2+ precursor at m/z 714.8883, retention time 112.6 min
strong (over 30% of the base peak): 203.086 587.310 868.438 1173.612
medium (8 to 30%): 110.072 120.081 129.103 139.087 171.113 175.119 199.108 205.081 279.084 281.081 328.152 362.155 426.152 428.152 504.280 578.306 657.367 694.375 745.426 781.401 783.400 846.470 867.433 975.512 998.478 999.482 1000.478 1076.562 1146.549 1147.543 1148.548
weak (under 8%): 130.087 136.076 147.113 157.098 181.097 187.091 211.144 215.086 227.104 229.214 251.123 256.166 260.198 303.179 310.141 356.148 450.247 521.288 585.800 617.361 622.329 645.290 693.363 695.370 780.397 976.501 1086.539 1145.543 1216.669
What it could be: {"VGVPTETGALTLN(deam)R": "probable, 95%"}
Monoisotopic mass: 1427.7620 Da
Precursor error: +0.0 ppm
Intensity explained: 37%
Order not shown by the fragments: V1-G2, G8-A9, T11-N13
Peak labels:
129.10	a2+
139.09	b2-H2O+
157.10	b2+
175.12	y1+
256.17	b3+
310.14	internal-PTE-H2O
328.15	internal-PTE
504.28	y4+
578.31	y11-H2O++
587.31	y11++
617.36	y5+
745.43	y7+
846.47	y8+
975.51	y9+
1076.56	y10+
1173.61	y11+

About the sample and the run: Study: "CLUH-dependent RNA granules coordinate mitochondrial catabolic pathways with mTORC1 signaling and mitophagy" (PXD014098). Source species: Mus musculus. Recorded for this sample: material: primary hepatocytes; genotype: liver-specific Cluh knockout. Proteolysis: trypsin. These are HCD spectra acquired on Q Exactive.